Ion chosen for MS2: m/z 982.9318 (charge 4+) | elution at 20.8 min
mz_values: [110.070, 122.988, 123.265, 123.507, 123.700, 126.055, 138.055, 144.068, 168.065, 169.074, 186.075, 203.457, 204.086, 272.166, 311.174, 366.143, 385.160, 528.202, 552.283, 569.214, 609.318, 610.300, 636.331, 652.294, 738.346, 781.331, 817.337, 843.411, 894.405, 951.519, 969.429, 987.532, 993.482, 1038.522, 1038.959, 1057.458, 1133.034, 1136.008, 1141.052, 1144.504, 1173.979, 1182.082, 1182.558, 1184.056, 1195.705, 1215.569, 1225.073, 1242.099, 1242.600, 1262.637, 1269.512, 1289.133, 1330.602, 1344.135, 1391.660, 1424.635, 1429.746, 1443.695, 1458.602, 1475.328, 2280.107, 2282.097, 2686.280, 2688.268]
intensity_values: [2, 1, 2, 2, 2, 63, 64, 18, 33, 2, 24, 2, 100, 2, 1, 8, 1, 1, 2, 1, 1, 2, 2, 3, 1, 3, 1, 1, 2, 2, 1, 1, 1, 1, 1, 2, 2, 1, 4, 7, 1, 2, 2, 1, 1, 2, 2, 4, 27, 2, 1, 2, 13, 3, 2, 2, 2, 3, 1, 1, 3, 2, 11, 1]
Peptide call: TINGIHSNISVSYLEGC(cam)YPR, glycosylated (about 1648 Da of glycan, composition uncertain), taking the precursor as the M+1 isotope peak
Reliability: probable, 90%
Annotation:
- 204.09: ox HexNAc
- 138.06: ox HexNAc fragment
- 168.07: ox HexNAc-2H2O
- 186.08: ox HexNAc-H2O
- 144.07: ox HexNAc fragment
- 1330.60: y11
- 2686.28: Y2
- 366.14: ox HexHexNAc
- 1144.50: y9
- 1242.10: Y1 2+
- 781.33: y6
- 2280.11: Y0
- 1443.70: y12
- 652.29: y5
- 272.17: y2
- 1424.64: Y3 2+
- 894.41: y7
- 1057.46: y8
- 110.07: H immonium
- 528.20: ox Hex2HexNAc
- 311.17: b3-H2O

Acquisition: Organisms in this study: Homo sapiens and Trypanosoma cruzi cruzi. Digest: trypsin. Which instrument? TripleTOF 6600.